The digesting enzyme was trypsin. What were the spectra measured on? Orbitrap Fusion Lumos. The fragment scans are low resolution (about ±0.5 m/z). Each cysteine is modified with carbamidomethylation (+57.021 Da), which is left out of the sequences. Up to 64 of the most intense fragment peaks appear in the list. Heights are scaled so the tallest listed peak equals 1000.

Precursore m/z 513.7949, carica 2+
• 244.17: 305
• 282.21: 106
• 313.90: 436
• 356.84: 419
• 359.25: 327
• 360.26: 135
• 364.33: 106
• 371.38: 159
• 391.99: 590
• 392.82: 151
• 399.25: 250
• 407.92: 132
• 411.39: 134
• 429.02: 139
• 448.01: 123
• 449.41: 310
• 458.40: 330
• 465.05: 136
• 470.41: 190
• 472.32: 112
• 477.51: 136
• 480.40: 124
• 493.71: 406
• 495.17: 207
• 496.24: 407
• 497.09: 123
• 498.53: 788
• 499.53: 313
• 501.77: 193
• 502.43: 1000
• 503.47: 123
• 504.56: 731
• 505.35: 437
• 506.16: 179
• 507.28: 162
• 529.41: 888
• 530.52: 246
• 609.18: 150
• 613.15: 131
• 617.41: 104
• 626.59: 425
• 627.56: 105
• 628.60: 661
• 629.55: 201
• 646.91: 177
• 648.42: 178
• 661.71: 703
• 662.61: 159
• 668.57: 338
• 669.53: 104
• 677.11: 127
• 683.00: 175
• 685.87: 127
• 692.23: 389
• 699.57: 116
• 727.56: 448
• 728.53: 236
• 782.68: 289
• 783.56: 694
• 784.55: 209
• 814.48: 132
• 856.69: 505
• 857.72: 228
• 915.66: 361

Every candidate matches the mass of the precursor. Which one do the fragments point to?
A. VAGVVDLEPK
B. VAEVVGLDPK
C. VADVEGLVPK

Option B.

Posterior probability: 99%
Labelled peaks: 244.17 = y2, 359.25 = y3, 472.32 = y4, 529.41 = y5, 628.60 = y6, 727.56 = y7, 364.33 = y7++, 856.69 = y8, 429.02 = y8++, 399.25 = b4, 498.53 = b5, 668.57 = b7, 783.56 = b8, 282.21 = b3-H2O, 480.40 = b5-H2O, 371.38 = a4, 499.53 = b5 isotope, 530.52 = y5 isotope, 629.55 = y6 isotope, 669.53 = b7 isotope, 728.53 = y7 isotope, 784.55 = b8 isotope, 857.72 = y8 isotope